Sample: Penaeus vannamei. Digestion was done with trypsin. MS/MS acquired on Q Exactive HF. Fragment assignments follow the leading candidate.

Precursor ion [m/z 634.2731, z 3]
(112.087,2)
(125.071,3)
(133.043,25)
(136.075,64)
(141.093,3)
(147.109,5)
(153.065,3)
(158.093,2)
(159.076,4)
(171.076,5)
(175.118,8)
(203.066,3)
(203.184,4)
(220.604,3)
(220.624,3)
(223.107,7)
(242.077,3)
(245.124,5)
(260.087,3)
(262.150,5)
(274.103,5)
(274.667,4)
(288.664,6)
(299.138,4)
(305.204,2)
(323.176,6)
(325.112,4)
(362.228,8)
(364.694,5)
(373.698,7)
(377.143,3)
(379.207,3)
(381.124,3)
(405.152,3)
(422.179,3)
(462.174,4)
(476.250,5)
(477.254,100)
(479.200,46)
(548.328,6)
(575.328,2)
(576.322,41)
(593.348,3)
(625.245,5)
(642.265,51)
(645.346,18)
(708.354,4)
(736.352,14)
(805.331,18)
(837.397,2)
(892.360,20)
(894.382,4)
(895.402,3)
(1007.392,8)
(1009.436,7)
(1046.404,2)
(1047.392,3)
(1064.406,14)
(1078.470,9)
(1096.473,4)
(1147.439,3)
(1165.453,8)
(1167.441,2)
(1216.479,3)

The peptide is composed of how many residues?
It has 14 residues.

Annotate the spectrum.
175.12,y(1) +R
262.15,y(2) +S
422.18,y(3) +C(cam)
479.20,y(4) +G
642.27,y(5) +Y
805.33,y(6) +Y
892.36,y(7) +S
1007.39,y(8) +N(deam)
1064.41,y(9) +G
1165.45,y(10) +T
362.23,b(1) +(itraq8)-G
477.25,b(2) +D
576.32,b(3) +V
736.35,b(4) +C(cam)
837.40,b(5) +T
1009.44,b(7) +GN(deam)
1096.47,b(8) +S
158.09,y(1)-NH3
245.12,y(2)-NH3
405.15,y(3)-NH3
462.17,y(4)-NH3
625.25,y(5)-NH3
1046.40,y(9)-H2O
1047.39,y(9)-NH3
1147.44,y(10)-H2O
1078.47,b(8)-H2O
548.33,a(3)
159.08,internal TG
203.07,internal N(deam)S
242.08,internal GN(deam)S-H2O
260.09,internal GN(deam)S
274.10,internal TGN(deam)
381.12,internal YGC(cam)
112.09,imm R-NH3
133.04,imm C(cam)
136.08,imm Y

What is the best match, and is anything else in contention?
- (itraq8)-GDVC(cam)TGN(deam)SYYGC(cam)SR	almost certain, 98%

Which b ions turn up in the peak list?
b1, b2, b3, b4, b5, b7 and b8.

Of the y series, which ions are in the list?
y1, y2, y3, y4, y5, y6, y7, y8, y9 and y10.